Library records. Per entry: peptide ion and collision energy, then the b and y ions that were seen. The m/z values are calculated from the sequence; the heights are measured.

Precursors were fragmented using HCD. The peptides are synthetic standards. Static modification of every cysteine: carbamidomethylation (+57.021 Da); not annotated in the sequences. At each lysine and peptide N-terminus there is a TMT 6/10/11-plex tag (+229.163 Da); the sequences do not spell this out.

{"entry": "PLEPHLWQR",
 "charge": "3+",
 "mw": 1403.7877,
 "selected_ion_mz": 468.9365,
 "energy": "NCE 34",
 "mz": [175.119,303.178,327.223,370.204,402.234,418.730,440.307,458.776,489.257,569.350,602.341,615.845,666.402,739.400,803.461,836.453,965.495],
 "intensity": [150,70,20,330,300,480,310,50,510,1000,750,10,210,160,40,90,10],
 "annotation": ["y(1)","y(2)","b(1)","y(5)++","b(5)++","y(6)++","b(2)","b(6)++","y(3)","b(3)","y(4)","b(8)++","b(4)","y(5)","b(5)","y(6)","y(7)"]}

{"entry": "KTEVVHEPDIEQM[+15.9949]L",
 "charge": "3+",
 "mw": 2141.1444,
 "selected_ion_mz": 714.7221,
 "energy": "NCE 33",
 "mz": [132.102,279.137,294.218,407.196,409.263,458.797,508.331,576.861,587.428,641.382,689.908,747.422,803.964,817.518,861.402,868.485,916.587,932.514,1015.655,1152.714,1281.757],
 "intensity": [20,220,10,50,70,110,230,420,20,1000,40,510,150,30,10,290,60,90,110,30,50],
 "annotation": ["y(1)","y(2)","b(1)++","y(3)","b(3)++","b(4)++","b(5)++","b(6)++","b(1)","b(7)++","b(8)++","b(9)++","b(10)++","b(3)","y(7)","b(11)++","b(4)","b(12)++","b(5)","b(6)","b(7)"]}

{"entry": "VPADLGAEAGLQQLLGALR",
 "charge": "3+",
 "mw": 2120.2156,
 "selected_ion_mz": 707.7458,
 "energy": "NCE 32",
 "mz": [175.119,288.203,329.239,359.240,416.262,449.777,497.328,506.319,529.346,570.348,612.355,642.430,725.440,770.488,782.461,853.498,898.547,982.541,1011.631,1053.578,1068.652,1110.599,1139.690,1223.683,1268.732,1351.742],
 "intensity": [243,203,270,149,1000,27,41,41,635,41,851,459,378,689,716,527,905,351,270,284,851,486,432,270,122,81],
 "annotation": ["y(1)","y(2)","b(1)","y(3)","y(4)","y(8)++","b(3)","y(9)++","y(5)","y(11)++","b(4)","y(6)","b(5)","y(7)","b(6)","b(7)","y(8)","b(8)","y(9)","b(9)","y(10)","b(10)","y(11)","b(11)","y(12)","b(12)"]}

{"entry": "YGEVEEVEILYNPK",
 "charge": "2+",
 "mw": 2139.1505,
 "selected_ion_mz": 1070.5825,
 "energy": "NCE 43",
 "mz": [376.276,393.234,450.255,473.328,579.298,587.371,678.366,750.435,807.409,863.519,936.451,1035.520,1164.562,1277.646,1390.730],
 "intensity": [340,230,170,1000,660,170,270,60,370,50,660,240,520,140,40],
 "annotation": ["y(1)","b(1)","b(2)","y(2)","b(3)","y(3)","b(4)","y(4)","b(5)","y(5)","b(6)","b(7)","b(8)","b(9)","b(10)"]}

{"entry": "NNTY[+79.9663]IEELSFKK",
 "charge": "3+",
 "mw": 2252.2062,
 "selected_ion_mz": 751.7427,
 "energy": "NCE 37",
 "mz": [344.213,367.270,376.276,440.805,458.256,484.321,540.863,559.304,605.384,669.905,726.447,733.534,802.333,847.962,880.602,898.486,939.476,955.507,967.634,1044.460,1080.718,1173.503,1209.761,1286.587,1338.803,1451.887],
 "intensity": [680,200,1000,370,390,720,870,380,490,220,170,210,290,130,180,180,140,120,380,230,130,230,70,60,100,60],
 "annotation": ["b(1)","y(2)++","y(1)","y(3)++","b(2)","y(4)++","y(5)++","b(3)","y(6)++","y(7)++","y(8)++","y(2)","b(4)","y(9)++","y(3)","y(10)++","b(11)++","y(11)++","y(4)","b(6)","y(5)","b(7)","y(6)","b(8)","y(7)","y(8)"]}

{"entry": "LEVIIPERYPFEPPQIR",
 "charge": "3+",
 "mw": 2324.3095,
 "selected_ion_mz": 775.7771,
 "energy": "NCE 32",
 "mz": [175.119,343.254,472.297,571.365,590.369,610.367,651.851,671.900,684.449,764.899,797.533,858.482,877.983,927.517,983.531,992.039,1019.564,1076.106,1146.594],
 "intensity": [273,182,182,182,364,909,182,91,273,91,364,1000,91,182,273,182,182,91,91],
 "annotation": ["y(1)","b(1)","b(2)","b(3)","b(8)++","y(5)","y(10)++","b(9)++","b(4)","y(12)++","b(5)","b(12)++","y(14)++","y(15)++","y(8)","y(16)++","b(15)++","b(16)++","y(9)"]}